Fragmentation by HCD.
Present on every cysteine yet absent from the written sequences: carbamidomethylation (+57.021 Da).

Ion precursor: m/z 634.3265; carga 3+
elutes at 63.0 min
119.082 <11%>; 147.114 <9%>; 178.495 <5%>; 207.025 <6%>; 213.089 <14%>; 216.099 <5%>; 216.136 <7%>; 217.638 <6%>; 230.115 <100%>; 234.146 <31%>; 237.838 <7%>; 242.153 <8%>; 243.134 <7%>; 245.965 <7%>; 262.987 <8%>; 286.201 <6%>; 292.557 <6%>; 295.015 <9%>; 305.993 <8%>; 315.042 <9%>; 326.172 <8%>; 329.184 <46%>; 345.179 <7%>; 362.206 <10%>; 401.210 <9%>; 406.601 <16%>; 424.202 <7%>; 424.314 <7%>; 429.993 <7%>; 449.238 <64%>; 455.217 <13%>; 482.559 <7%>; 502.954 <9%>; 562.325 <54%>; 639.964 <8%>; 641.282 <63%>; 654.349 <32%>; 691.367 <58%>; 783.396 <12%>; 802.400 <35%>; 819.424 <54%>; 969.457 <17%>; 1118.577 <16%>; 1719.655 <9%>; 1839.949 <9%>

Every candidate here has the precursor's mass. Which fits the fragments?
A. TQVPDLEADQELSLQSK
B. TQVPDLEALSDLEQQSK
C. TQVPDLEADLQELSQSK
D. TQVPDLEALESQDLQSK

C
b and y ions matched to peaks: 10 for A, 8 for B, 13 for C and 8 for D.

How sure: confident
Fragment matches:
mz,ion
147.114,y1 +K
234.146,y2 +S
362.206,y3 +Q
449.238,y4 +S
562.325,y5 +L
691.367,y6 +E
819.424,y7 +Q
1118.577,y10 +ADL
230.115,b2 +TQ
329.184,b3 +V
654.349,b6 +PDL
783.396,b7 +E
969.457,b9 +AD
216.136,y2-H2O
345.179,y3-NH3
802.400,y7-NH3
401.210,y7-H2O++
213.089,b2-NH3
216.099,int SQ
242.153,int LQ
243.134,int LE
326.172,int PDL
455.217,int PDLE
641.282,int PDLEAD